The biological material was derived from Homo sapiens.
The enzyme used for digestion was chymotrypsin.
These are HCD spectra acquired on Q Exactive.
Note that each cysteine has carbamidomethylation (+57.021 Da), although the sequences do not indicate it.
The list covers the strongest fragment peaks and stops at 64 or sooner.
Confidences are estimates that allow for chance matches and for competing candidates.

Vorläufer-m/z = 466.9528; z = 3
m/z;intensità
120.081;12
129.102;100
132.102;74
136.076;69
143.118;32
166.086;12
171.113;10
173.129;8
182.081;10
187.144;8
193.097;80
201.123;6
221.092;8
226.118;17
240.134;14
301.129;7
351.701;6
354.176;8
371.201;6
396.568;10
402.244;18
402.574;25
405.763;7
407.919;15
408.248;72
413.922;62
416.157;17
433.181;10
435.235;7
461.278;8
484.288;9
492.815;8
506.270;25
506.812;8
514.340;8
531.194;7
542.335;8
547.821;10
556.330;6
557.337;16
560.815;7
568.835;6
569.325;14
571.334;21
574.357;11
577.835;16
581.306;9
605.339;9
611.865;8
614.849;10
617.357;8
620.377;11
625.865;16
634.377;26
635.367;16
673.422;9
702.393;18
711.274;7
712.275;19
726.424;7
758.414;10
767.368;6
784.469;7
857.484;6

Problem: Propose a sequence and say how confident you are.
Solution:
1. KQNLNKVKNSLL - high

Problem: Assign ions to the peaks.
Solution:
120.08 b2-H2O(2+)
132.10 y1
240.13 b2-NH3
354.18 b3-NH3
371.20 b3
461.28 precursor-NH3(3+)
484.29 b4
568.84 b10-H2O(2+)
569.33 b10-NH3(2+)
574.36 y5
577.84 b10(2+)
581.31 b5-NH3
625.87 b11-NH3(2+)
634.38 b11(2+)
673.42 y6
726.42 b6